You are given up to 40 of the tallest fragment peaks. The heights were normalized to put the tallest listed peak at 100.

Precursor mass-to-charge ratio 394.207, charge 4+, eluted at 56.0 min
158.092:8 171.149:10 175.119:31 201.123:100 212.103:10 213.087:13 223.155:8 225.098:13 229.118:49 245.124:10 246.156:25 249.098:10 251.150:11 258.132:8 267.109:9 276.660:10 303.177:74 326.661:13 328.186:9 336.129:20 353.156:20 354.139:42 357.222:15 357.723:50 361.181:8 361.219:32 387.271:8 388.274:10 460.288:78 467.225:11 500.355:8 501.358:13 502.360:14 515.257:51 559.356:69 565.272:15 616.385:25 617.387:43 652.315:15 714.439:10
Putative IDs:
1. SEHILGTALHPDQR (highly likely, 90%)
PTMs: none
Molecular formula: C67H108N22O22
Cleavages seen: 6 of 13
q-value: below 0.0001
Protein: NDP-polyphosphate phosphotransferase 2 (ppk2, Q5LU04)
Protein positions: 327-340
Protein's organism: Ruegeria pomeroyi
What each peak is: 303.18 y2+, 515.26 y4+, 354.14 b3+, 175.12 y1+, 336.13 b3-H2O+, 652.32 y5+, 326.66 y5++, 467.23 b4+, 258.13 y4++, 158.09 y1-NH3+

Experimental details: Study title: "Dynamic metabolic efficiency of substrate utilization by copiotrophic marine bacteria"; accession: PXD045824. Species listed for the study: Alteromonas macleodii and Ruegeria pomeroyi DSS-3. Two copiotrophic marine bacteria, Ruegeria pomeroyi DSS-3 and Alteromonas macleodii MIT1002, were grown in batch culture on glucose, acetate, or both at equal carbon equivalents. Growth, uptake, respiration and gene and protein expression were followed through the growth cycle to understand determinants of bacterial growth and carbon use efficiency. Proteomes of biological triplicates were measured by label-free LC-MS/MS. Sample conditions: strain: DSS-3; material: cells; medium: acetate. Proteins were cut into peptides with trypsin. The instrument in this experiment was Orbitrap Fusion.